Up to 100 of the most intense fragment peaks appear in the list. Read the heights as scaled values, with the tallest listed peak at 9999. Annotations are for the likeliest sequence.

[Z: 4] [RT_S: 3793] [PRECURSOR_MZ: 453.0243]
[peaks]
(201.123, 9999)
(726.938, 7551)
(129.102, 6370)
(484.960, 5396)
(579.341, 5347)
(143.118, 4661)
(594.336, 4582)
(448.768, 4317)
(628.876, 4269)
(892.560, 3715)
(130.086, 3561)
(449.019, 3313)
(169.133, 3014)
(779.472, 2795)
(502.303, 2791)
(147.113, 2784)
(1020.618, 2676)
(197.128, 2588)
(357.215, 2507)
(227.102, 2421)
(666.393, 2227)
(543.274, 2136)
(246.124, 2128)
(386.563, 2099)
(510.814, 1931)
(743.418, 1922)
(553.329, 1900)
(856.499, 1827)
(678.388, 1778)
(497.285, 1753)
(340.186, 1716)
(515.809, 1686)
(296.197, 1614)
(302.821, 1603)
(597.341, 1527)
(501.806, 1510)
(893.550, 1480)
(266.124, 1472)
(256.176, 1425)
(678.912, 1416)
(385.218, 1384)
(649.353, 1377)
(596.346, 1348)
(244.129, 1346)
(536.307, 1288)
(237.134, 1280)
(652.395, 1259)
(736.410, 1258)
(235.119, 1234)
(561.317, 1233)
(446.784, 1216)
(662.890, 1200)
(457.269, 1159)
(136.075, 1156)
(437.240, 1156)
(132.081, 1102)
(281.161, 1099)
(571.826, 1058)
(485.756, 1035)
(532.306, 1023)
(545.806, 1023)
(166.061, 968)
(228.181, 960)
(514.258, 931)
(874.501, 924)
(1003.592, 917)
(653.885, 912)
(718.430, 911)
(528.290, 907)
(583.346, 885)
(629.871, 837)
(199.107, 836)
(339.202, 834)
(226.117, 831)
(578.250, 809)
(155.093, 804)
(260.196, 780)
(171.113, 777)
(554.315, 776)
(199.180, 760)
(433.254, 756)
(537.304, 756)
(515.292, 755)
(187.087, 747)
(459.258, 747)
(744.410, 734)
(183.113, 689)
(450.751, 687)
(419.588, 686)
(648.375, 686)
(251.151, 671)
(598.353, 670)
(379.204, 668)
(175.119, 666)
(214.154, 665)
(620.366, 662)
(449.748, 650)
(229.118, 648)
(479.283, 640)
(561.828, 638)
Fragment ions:
147.113,y1 +K
260.196,y2 +L
666.393,y5 +SRY
779.472,y6 +L
892.560,y7 +L
446.784,y7 2+
1020.618,y8 +Q
510.814,y8 2+
579.341,y9 2+ +H
386.563,y9 3+
628.876,y10 2+ +V
419.588,y10 3+
726.938,y12 2+ +PV
484.960,y12 3+
244.129,b2 +KD
357.215,b3 +I
553.329,b5 +PV
652.395,b6 +V
459.258,b8 2+ +HQ
515.809,b9 2+ +L
129.102,y1-H2O
130.086,y1-NH3
648.375,y5-H2O
1003.592,y8-NH3
501.806,y8-H2O 2+
502.303,y8-NH3 2+
620.366,y10-NH3 2+
718.430,y12-NH3 2+
226.117,b2-H2O
227.102,b2-NH3
339.202,b3-H2O
340.186,b3-NH3
437.240,b4-NH3
536.307,b5-NH3
450.751,b8-NH3 2+
448.768,p-NH3 4+
169.133,int PV-CO
183.113,int LS-H2O
197.128,int PV
201.123,int LS
229.118,int DI
237.134,int VH
266.124,int HQ
296.197,int PVV
433.254,int RYL
561.317,int PVVHQ
136.075,Y immonium
449.019,p-NH3 4+ 13C
Interpretation: KDIPVVHQLLSRYLK
Assignment confidence: confident
Calculated monoisotopic mass: 1808.0672 Da; Intensity explained: 64%; Cleavages seen: 10 of 14; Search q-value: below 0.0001; Organism: Mus musculus; Order not fixed by the main ion series: K1-D2, P4-V5, S11-Y13

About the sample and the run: Source organism: Mus musculus. The sample: strain: NRAS-mutated mouse melanoma cells; material: cultured melanoma cells; medium: HAM F-12 with 10% fetal bovine serum; extract: anti-ARAF immunoprecipitation, on-bead tryptic digest. The peptides result from digestion with trypsin. Fragment spectra were generated by HCD and measured on Q Exactive HF-X.